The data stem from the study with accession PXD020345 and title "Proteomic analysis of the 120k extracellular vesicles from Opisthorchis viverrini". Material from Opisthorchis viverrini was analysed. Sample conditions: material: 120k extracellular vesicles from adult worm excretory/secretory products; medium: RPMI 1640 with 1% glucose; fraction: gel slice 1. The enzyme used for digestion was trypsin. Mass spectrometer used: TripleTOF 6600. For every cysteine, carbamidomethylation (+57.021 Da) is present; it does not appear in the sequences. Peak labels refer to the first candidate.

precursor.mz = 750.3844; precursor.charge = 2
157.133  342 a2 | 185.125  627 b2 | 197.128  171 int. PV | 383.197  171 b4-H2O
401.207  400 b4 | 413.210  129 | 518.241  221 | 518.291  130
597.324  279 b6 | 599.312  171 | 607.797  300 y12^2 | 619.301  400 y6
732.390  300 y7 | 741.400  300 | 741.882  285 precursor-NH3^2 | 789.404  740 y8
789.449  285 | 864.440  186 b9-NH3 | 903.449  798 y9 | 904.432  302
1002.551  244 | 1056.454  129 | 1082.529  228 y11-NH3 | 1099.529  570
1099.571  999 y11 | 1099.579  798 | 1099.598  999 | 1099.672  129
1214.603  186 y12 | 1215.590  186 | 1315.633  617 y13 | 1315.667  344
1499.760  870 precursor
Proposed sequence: LATDPVNGLTGDQAK - high, 99%
Precursor error: -5.7 ppm | Backbone bonds with an ion: 7 of 14 | Order not fixed by the main ion series: L1-A2, P5-V6, T10-K15